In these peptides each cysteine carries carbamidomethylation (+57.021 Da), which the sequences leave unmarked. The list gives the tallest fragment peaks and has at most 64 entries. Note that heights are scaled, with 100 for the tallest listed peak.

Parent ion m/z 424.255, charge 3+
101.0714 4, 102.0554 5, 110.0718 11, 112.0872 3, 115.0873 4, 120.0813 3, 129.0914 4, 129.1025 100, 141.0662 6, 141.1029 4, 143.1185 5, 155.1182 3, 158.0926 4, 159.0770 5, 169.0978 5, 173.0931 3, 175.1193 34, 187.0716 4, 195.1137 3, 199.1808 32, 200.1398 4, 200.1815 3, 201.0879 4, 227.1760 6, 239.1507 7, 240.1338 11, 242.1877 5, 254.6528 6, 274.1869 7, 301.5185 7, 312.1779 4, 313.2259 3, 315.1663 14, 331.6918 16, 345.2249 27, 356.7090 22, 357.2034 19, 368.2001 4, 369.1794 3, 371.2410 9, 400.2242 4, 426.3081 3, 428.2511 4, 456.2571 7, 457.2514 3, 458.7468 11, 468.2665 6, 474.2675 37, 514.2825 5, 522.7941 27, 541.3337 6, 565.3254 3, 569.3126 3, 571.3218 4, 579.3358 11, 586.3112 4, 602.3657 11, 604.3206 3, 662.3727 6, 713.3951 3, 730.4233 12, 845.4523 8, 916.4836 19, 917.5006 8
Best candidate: LLKADQKEAVR
Match confidence: 0.99
Molecular formula: C55H99N17O17 | Calculated monoisotopic mass: 1269.7405 Da | Explained intensity: 59% | Bond coverage: 10 of 10 | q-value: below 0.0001 | Protein's organism: Streptomyces peucetius | Order not shown by the fragments: none
Fragment ions: 175.1193 y1 +R; 274.1869 y2 +V; 345.2249 y3 +A; 474.2675 y4 +E; 602.3657 y5 +K; 730.4233 y6 +Q; 845.4523 y7 +D; 916.4836 y8 +A; 458.7468 y8²⁺; 522.7941 y9²⁺ +K; 579.3358 y10²⁺ +L; 227.1760 b2 +LL; 426.3081 b4 +KA; 541.3337 b5 +D; 158.0926 y1-NH3; 456.2571 y4-H2O; 713.3951 y6-NH3; 356.7090 y6-H2O²⁺; 357.2034 y6-NH3²⁺; 514.2825 y9-NH3²⁺; 199.1808 a2; 159.0770 internal AD-CO; 173.0931 internal EA-CO; 187.0716 internal AD; 200.1398 internal KA; 201.0879 internal EA; 242.1877 internal LK; 313.2259 internal LKA; 315.1663 internal KAD; 428.2511 internal LKAD; 101.0714 immonium Q; 102.0554 immonium E; 112.0872 immonium R-NH3

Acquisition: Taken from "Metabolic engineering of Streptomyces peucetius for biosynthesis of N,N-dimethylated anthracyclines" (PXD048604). The sample under study is from Streptomyces peucetius subsp. caesius. The industrial Streptomyces peucetius strain G001 was engineered with aclarubicin and rhodomycin pathway genes and a dnrS deletion to produce N,N-dimethylated anthracyclines. Label-free quantitative proteomics of the engineered strain MAG304, grown in E1 medium and harvested after 2, 3 or 4 days, was used to check whether the P450 DoxA is abundant enough. Digestion protease: trypsin. Instrument: Q Exactive HF (fragmentation by HCD).